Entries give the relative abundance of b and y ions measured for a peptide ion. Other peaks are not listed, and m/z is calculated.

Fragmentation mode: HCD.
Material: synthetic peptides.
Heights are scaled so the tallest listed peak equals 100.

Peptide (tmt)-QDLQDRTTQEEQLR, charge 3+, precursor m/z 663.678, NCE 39
175.119, 96 y1;
288.203, 11 y2;
358.229, 23 b1;
416.262, 31 y3;
473.256, 100 b2;
493.267, 16 b6^2+;
543.791, 3 b7^2+;
545.304, 26 y4;
580.805, 58 y9^2+;
586.340, 24 b3;
594.315, 6 b8^2+;
638.318, 5 y10^2+;
658.344, 33 b9^2+;
674.347, 16 y5;
702.347, 3 y11^2+;
714.398, 12 b4;
722.865, 25 b10^2+;
758.889, 49 y12^2+;
787.386, 28 b11^2+;
802.405, 10 y6;
816.403, 8 y13^2+;
829.425, 20 b5;
851.416, 21 b12^2+;
903.453, 12 y7;
907.958, 11 b13^2+;
1004.501, 12 y8

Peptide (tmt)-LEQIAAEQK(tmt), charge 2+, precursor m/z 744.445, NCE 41
343.254, 46 b1;
376.276, 34 y1;
472.297, 88 b2;
504.334, 26 y2;
600.355, 100 b3;
633.377, 18 y3;
704.414, 20 y4;
713.440, 40 b4;
775.451, 27 y5;
784.477, 37 b5;
855.514, 17 b6;
888.535, 6 y6;
984.556, 8 b7;
1016.594, 6 y7;
1145.636, 5 y8

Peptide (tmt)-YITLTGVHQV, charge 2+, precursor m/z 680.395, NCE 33
246.145, 12 y2;
383.204, 52 y3;
393.234, 17 b1;
482.272, 2 y4;
506.318, 12 b2;
539.294, 4 y5;
557.827, 73 b8^2+;
607.365, 13 b3;
621.856, 72 b9^2+;
640.341, 3 y6;
720.449, 19 b4;
753.425, 2 y7;
821.497, 16 b5;
854.473, 2 y8;
878.518, 73 b6;
967.557, 2 y9;
977.587, 100 b7;
1114.646, 11 b8

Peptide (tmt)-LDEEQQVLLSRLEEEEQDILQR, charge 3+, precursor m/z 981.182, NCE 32
175.119, 20 y1;
458.281, 40 b2;
529.346, 100 y4;
891.994, 20 b13^2+;
1207.100, 40 b18^2+

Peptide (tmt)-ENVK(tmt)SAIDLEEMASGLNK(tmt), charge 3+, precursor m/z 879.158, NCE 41
359.213, 14 b1;
376.276, 39 y1;
465.295, 12 b4^2+;
473.256, 11 b2;
490.319, 29 y2;
508.811, 15 b5^2+;
544.329, 35 b6^2+;
572.324, 9 b3;
600.871, 15 b7^2+;
603.403, 5 y3;
658.385, 100 b8^2+;
660.424, 17 y4;
714.927, 12 b9^2+;
747.456, 25 y5;
779.448, 37 b10^2+;
818.493, 16 y6;
843.969, 22 b11^2+;
909.490, 4 b12^2+;
929.582, 5 b4;
949.534, 6 y7

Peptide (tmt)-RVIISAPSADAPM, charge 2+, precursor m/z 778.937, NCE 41
150.058, 3 y1;
247.111, 100 y2;
318.148, 5 y3;
386.271, 10 b1;
435.292, 14 b6^2+;
483.819, 8 b7^2+;
485.340, 3 b2;
527.335, 16 b8^2+;
562.853, 6 b9^2+;
598.424, 5 b3;
620.367, 53 b10^2+;
655.885, 1 b11^2+;
711.508, 4 b4;
798.540, 10 b5;
869.577, 15 b6;
1053.662, 2 b8;
1124.699, 2 b9;
1239.726, 38 b10;
1310.763, 1 b11

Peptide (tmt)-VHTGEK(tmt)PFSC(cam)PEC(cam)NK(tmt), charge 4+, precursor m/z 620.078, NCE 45
233.652, 23 b2^2+;
284.176, 17 b3^2+;
312.687, 16 b4^2+;
325.678, 4 y3^2+;
329.239, 72 b1;
370.894, 37 b6^3+;
376.276, 76 y1;
377.208, 25 b5^2+;
403.245, 9 b7^3+;
438.726, 7 y5^2+;
452.268, 3 b8^3+;
466.298, 56 b2;
490.319, 69 y2;
555.837, 100 b6^2+;
567.345, 11 b3;
604.364, 8 b7^2+;
624.367, 12 b4;
650.349, 95 y3;
677.898, 19 b8^2+;
721.414, 9 b9^2+;
753.409, 32 b5;
779.392, 29 y4;
801.429, 6 b10^2+;
876.445, 28 y5;
914.477, 2 b12^2+;
1110.667, 2 b6

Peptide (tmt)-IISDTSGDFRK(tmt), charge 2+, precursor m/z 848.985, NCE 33
343.254, 45 b1;
376.276, 24 y1;
456.338, 23 b2;
520.290, 24 y7^2+;
532.377, 2 y2;
543.370, 7 b3;
577.804, 2 y8^2+;
658.397, 43 b4;
661.351, 7 b10^2+;
677.862, 4 y10^2+;
679.445, 100 y3;
759.445, 4 b5;
794.472, 1 y4;
846.477, 3 b6;
851.494, 3 y5;
903.498, 2 b7;
938.526, 4 y6;
1018.525, 61 b8;
1039.573, 28 y7;
1154.600, 5 y8;
1241.632, 14 y9;
1321.695, 5 b10;
1354.716, 21 y10

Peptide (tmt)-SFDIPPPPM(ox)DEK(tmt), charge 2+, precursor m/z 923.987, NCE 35
317.202, 6 b1;
376.276, 6 y1;
464.271, 4 b2;
481.247, 4 y6^2+;
505.318, 14 y2;
529.773, 4 y7^2+;
578.299, 11 y8^2+;
579.298, 100 b3;
620.345, 3 y3;
692.382, 32 b4;
789.434, 11 b5;
864.433, 2 y5;
886.487, 2 b6;
961.486, 9 y6;
1058.539, 8 y7;
1155.592, 12 y8;
1268.676, 1 y9

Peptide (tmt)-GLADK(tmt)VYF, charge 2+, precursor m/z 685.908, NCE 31
287.192, 13 b1;
329.150, 3 y2;
400.276, 18 b2;
471.313, 12 b3;
472.302, 40 b5^2+;
521.837, 93 b6^2+;
586.340, 87 b4;
603.368, 100 b7^2+;
785.476, 58 y4;
900.503, 9 y5;
943.598, 1 b5;
971.540, 14 y6;
1042.666, 2 b6;
1084.624, 5 y7

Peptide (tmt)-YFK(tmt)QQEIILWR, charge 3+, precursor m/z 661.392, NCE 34
175.119, 70 y1;
361.198, 9 y2;
393.234, 19 b1;
449.284, 20 b3^2+;
474.282, 9 y3;
513.313, 22 b4^2+;
540.302, 7 b2;
577.342, 28 b5^2+;
587.366, 12 y4;
641.863, 100 b6^2+;
698.405, 86 b7^2+;
700.450, 20 y5;
721.938, 12 y9^2+;
754.948, 80 b8^2+;
795.472, 30 y10^2+;
811.490, 49 b9^2+;
829.493, 12 y6;
904.529, 14 b10^2+;
957.552, 8 y7;
1085.610, 4 y8

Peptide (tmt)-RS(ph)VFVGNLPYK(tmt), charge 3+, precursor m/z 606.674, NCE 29
277.138, 6 b2^2+;
318.700, 27 y3^2+;
326.673, 1 b3^2+;
375.242, 4 y4^2+;
376.276, 19 y1;
386.271, 1 b1;
400.207, 9 b4^2+;
432.263, 1 y5^2+;
449.741, 18 b5^2+;
478.252, 8 b6^2+;
535.273, 59 b7^2+;
539.339, 16 y2;
591.815, 56 b8^2+;
636.392, 100 y3;
640.342, 2 b9^2+;
749.476, 5 y4;
799.406, 2 b4;
863.519, 1 y5;
898.475, 1 b5;
920.540, 8 y6;
1019.609, 2 y7;
1069.539, 3 b7;
1182.623, 2 b8

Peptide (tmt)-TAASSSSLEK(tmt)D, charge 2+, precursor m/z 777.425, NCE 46
331.218, 90 b1;
402.255, 100 b2;
473.292, 74 b3;
491.303, 56 y2;
560.324, 46 b4;
620.345, 35 y3;
647.356, 30 b5;
733.429, 15 y4;
734.388, 43 b6;
820.461, 20 y5;
821.420, 44 b7;
907.493, 16 y6;
934.504, 13 b8;
994.525, 10 y7;
1063.547, 21 b9;
1081.557, 13 y8;
1152.595, 7 y9;
1223.632, 6 y10

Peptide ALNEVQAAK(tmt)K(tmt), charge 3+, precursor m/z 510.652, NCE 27
185.128, 8 b2;
299.171, 6 b3;
367.270, 7 y2^2+;
376.276, 9 y1;
402.789, 15 y3^2+;
428.214, 12 b4;
438.308, 35 y4^2+;
502.337, 100 y5^2+;
527.282, 4 b5;
551.871, 48 y6^2+;
616.392, 25 y7^2+;
673.414, 48 y8^2+